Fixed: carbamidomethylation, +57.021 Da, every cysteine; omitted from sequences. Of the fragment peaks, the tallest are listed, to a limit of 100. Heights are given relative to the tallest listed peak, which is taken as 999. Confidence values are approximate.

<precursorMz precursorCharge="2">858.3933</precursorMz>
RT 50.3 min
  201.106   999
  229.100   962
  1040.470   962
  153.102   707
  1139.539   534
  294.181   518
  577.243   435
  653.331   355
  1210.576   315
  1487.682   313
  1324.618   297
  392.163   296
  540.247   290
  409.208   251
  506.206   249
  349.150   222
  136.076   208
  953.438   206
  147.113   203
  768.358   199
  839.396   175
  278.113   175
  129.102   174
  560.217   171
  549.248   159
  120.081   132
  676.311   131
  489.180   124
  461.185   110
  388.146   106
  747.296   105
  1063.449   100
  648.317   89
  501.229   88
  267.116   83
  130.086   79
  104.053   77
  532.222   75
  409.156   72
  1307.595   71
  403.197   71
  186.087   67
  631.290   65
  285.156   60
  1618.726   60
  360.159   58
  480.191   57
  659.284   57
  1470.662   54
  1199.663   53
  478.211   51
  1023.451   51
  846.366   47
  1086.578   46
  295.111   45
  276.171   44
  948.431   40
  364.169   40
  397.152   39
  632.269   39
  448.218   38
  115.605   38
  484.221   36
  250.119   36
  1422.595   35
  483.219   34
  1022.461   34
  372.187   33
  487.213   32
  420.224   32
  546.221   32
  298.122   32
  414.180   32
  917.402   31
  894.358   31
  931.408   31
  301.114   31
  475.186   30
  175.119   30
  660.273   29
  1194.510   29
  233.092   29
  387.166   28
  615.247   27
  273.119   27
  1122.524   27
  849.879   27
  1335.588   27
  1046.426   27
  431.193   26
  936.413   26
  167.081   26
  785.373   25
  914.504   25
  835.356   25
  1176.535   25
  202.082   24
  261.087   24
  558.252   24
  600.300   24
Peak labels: 147.113 (y(1)+ +K), 294.181 (y(2)+ +F), 409.208 (y(3)+ +D), 540.247 (y(4)+ +M), 653.331 (y(5)+ +L), 768.358 (y(6)+ +D), 839.396 (y(7)+ +A), 953.438 (y(8)+ +N), 1040.470 (y(9)+ +S), 1139.539 (y(10)+ +V), 1210.576 (y(11)+ +A), 1324.618 (y(12)+ +N), 1487.682 (y(13)+ +Y), 1618.726 (y(14)+ +M), 229.100 (b(2)+ +PM), 392.163 (b(3)+ +Y), 506.206 (b(4)+ +N), 577.243 (b(5)+ +A), 676.311 (b(6)+ +V), 948.431 (b(9)+ +SNA), 1063.449 (b(10)+ +D), 1176.535 (b(11)+ +L), 1422.595 (b(13)+ +MD), 129.102 (y(1)-H2O+), 130.086 (y(1)-NH3+), 276.171 (y(2)-H2O+), 936.413 (y(8)-NH3+), 1022.461 (y(9)-H2O+), 1023.451 (y(9)-NH3+), 1470.662 (y(13)-NH3+), 489.180 (b(4)-NH3+), 560.217 (b(5)-NH3+), 659.284 (b(6)-NH3+), 1046.426 (b(10)-NH3+), 201.106 (a(2)+), 364.169 (a(3)+), 478.211 (a(4)+), 549.248 (a(5)+), 648.317 (a(6)+), 849.879 (p-NH3++), 186.087 (internal-NA), 202.082 (internal-SN), 250.119 (internal-YN-CO), 267.116 (internal-MY-CO), 273.119 (internal-SNA), 278.113 (internal-YN), 285.156 (internal-NAV), 295.111 (internal-MY), 301.114 (internal-NAD), 349.150 (internal-YNA), 360.159 (internal-DLM), 372.187 (internal-NAVS), 388.146 (internal-SNAD), 409.156 (internal-MYN), 431.193 (internal-ADLM), 448.218 (internal-YNAV), 475.186 (internal-DLMD), 480.191 (internal-MYNA), 104.053 (imm M), 120.081 (imm F), 136.076 (imm Y)
Candidate peptides:
1. PMYNAVSNADLMDFK (confidence 99%)
Elemental formula: C75H114N18O24S2
Backbone bonds with an ion: 14 of 14
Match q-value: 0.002
Protein: Natriuretic peptides A (NPPA, P01160)
Protein positions: 27-41
Precursor neutral mass: 1714.772 Da
Termini: one end was not made by the enzyme
Order not fixed by the main ion series: none

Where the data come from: Sample: Homo sapiens. Sample details: material: right atrium biopsy; clinical group: mitral valve regurgitation; fraction: 7. Digestion of the proteins employed trypsin. The peptide ions were fragmented by HCD; the mass spectrometer was Q Exactive.